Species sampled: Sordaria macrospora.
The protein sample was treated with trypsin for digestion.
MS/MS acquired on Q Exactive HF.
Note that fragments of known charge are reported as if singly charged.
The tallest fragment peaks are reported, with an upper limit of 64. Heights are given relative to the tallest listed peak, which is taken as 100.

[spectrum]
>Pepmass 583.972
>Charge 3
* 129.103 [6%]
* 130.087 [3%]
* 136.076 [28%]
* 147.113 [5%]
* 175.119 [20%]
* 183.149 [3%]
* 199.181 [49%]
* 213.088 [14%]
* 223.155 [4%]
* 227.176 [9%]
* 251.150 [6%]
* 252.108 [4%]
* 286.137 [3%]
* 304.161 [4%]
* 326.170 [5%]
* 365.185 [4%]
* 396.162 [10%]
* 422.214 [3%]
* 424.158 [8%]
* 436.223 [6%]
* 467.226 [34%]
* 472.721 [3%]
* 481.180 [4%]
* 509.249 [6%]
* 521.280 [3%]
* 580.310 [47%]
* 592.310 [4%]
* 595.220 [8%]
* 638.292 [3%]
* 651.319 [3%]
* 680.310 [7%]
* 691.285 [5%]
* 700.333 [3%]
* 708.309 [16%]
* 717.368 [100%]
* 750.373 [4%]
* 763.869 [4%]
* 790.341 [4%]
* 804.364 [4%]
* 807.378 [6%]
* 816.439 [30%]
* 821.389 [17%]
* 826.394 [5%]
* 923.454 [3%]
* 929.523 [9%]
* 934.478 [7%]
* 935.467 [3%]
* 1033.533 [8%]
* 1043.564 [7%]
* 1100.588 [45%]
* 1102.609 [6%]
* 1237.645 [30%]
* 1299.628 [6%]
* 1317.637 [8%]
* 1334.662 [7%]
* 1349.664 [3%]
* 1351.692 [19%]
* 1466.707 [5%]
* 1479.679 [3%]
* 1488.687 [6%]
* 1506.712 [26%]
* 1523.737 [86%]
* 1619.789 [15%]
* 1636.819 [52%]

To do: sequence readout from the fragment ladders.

The precursor at m/z 583.972, charge 3+, has a neutral mass of 1748.894 Da.

Here is the y series, read from the C-terminus and starting from water plus a proton (19.018):
y1 175.119: +156.101 = R
y2 304.161: +129.042 = E
y3 467.226: +163.065 = Y
y4 580.310: +113.084 = L/I
y5 717.368: +137.058 = H
y6 816.439: +99.071 = V
y7 929.523: +113.084 = L/I
y8 1043.564: +114.041 = N
y9 1100.588: +57.024 = G
y10 1237.645: +137.057 = H
y11 1351.692: +114.047 = N
y12 1466.707: +115.015 = D
y13 1523.737: +57.030 = G
y14 1636.819: +113.082 = L/I
Intact peptide (MH+) less the final y ion: 113.08 = L/I

b series, N-terminal end first, starting from the mass of a proton (1.007):
b2 227.176: +226.169 = tentatively L/I + L/I
b(n) 821.389: +594.213 = a gap (residues unknown)
b(n) 934.478: +113.089 = L/I

The assignment is LLGDNHGNIVHLYER, and calculation gives its mass as 1748.896 Da. Telling L from I takes more than these masses.

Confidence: firm
Assigned peaks:
136.076  imm(Y)
175.119  y1
199.181  a2
223.155  int. HL-CO
227.176  b2
251.150  int. HL
252.108  int. NH
304.161  y2
422.214  int. HGNI
424.158  int. GDNH
467.226  y3
580.310  y4
717.368  y5
804.364  b8-NH3
816.439  y6
821.389  b8
929.523  y7
934.478  b9
1043.564  y8
1100.588  y9
1237.645  y10
1334.662  y11-NH3
1351.692  y11
1466.707  y12
1506.712  y13-NH3
1523.737  y13
1619.789  y14-NH3
1636.819  y14